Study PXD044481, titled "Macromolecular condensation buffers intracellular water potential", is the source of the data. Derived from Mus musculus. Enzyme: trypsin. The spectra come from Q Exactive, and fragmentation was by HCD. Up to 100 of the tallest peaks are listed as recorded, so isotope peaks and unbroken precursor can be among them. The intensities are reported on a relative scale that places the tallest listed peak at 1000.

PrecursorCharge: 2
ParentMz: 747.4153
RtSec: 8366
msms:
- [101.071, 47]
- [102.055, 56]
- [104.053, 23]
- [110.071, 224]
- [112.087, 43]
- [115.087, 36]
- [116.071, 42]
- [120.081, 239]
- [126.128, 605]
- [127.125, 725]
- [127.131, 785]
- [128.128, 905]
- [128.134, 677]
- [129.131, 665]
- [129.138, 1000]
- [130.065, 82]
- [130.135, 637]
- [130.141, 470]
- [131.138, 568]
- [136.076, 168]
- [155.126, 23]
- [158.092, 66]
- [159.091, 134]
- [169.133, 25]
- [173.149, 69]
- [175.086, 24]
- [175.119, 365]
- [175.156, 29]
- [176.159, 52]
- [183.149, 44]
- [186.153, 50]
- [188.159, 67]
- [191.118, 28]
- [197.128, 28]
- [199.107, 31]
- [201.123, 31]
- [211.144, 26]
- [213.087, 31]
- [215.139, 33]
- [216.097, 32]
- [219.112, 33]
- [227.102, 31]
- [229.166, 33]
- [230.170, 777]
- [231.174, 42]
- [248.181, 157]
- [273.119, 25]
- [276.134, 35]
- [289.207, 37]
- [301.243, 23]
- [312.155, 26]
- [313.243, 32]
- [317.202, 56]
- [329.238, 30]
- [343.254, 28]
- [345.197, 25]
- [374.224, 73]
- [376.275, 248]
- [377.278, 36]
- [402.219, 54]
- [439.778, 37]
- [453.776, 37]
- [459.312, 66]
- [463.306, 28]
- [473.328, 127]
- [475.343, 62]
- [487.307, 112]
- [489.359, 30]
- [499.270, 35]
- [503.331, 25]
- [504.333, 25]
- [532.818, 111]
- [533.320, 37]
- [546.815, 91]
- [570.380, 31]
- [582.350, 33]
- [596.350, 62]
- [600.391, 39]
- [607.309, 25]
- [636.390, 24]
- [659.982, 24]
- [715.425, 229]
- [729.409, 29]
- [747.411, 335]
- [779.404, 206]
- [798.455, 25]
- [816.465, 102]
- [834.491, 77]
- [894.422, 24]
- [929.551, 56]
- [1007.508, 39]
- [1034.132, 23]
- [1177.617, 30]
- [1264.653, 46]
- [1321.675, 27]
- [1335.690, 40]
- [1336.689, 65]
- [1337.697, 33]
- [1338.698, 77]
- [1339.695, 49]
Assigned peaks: 175.12 y1 +R, 779.40 y6, 894.42 y7 +D, 1007.51 y8 +I, 1177.62 y10 +GI, 317.20 b1 +(+229.16)-S, 374.22 b2 +G, 487.31 b3 +I, 600.39 b4 +I, 715.43 b5 +D, 816.47 b6 +T, 929.55 b7 +L, 158.09 y1-NH3, 273.12 y2-NH3, 798.46 b6-H2O, 289.21 a1, 459.31 a3, 747.41 parent²⁺, 101.07 Q immonium, 112.09 R-NH3 immonium, 120.08 F immonium, 230.17 tag ion, 126.13 reporter, 127.13 reporter, 127.13 reporter, 128.13 reporter, 128.13 reporter, 129.13 reporter, 129.14 reporter, 130.14 reporter, 130.14 reporter, 131.14 reporter, 231.17 tag ion isotope
Shortlist: {"(+229.16)-SGIIDTLFQDR": "90%"}
PTMs: a TMT 6/10/11-plex tag on the N-terminus
Share of listed intensity explained: 74%
Cleavages seen: 8 of 10
Protein's organism: Mus musculus
Neutral mass: 1492.816 Da
Peptide ends: one end was not made by the enzyme
Residues whose order the peaks leave open: F8-D10